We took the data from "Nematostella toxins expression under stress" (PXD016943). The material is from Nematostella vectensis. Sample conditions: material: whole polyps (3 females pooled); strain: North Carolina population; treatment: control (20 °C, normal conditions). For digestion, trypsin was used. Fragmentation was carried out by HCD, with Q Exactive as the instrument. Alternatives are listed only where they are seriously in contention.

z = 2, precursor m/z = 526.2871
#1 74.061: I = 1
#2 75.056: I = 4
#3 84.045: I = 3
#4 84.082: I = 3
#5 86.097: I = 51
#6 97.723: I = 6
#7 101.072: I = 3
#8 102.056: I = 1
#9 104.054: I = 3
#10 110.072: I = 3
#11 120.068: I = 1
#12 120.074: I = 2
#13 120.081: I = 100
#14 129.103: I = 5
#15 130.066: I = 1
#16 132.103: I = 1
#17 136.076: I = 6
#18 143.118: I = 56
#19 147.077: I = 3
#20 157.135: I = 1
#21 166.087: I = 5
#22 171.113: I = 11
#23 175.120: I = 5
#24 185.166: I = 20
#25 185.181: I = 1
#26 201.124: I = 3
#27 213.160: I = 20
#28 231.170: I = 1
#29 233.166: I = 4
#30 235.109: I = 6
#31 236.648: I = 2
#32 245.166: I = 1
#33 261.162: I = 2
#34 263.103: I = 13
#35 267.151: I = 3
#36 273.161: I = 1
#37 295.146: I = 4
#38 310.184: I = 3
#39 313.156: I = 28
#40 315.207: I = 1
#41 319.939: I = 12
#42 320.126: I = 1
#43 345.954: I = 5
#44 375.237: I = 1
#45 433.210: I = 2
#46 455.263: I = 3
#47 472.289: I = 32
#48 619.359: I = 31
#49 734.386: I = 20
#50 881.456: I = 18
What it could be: {"GIFDFPSIR": "99%"}
Modifications: none
Formula: C50H74N12O13
Cleavages seen: 6 of 8
Residues the ladder does not order: G1-I2, S7-I8
Fragment assignments: imm. F 120.08, a2 143.12, imm. L/I 86.10, y4 472.29, y5 619.36, y6 734.39, y7 881.46, int. FD 263.10, b2 171.11, int. FD-CO 235.11, y1 175.12, int. IF-CO 233.17, int. SI 201.12, y4-NH3 455.26, y5²⁺ 310.18, y4²⁺ 236.65, int. IF 261.16, b4 433.21, y3 375.24